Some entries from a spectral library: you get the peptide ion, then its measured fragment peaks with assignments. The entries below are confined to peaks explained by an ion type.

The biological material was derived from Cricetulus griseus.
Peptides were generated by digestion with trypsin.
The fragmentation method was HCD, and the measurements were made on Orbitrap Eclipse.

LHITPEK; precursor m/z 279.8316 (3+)
(110.071 : 310) = H immonium
(129.102 : 397) = y1-H2O
(130.086 : 172) = y1-NH3
(147.113 : 394) = y1
(187.107 : 408) = y3²⁺
(223.155 : 145) = a2
(233.144 : 127) = b4²⁺
(251.150 : 1000) = b2
(258.144 : 403) = y2-H2O
(276.155 : 143) = y2
(337.187 : 151) = b6-H2O²⁺
(352.197 : 83) = internal-HIT
(364.237 : 271) = b3
(373.209 : 388) = y3
(465.281 : 80) = b4
Estimated confidence: 99%

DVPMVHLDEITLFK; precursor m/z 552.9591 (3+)
(187.107 : 1000) = a2
(215.103 : 149) = b2
(229.098 : 89) = internal-PM
(294.181 : 188) = y2
(481.595 : 302) = y12³⁺
(481.928 : 368) = y12³⁺ M+1
(558.305 : 227) = y9²⁺
(607.842 : 102) = y10²⁺
(673.364 : 172) = y11²⁺
(721.887 : 357) = y12²⁺
(865.466 : 154) = y7
(978.537 : 86) = y8
(1115.610 : 178) = y9
(1149.552 : 86) = b10
Estimated confidence: 99%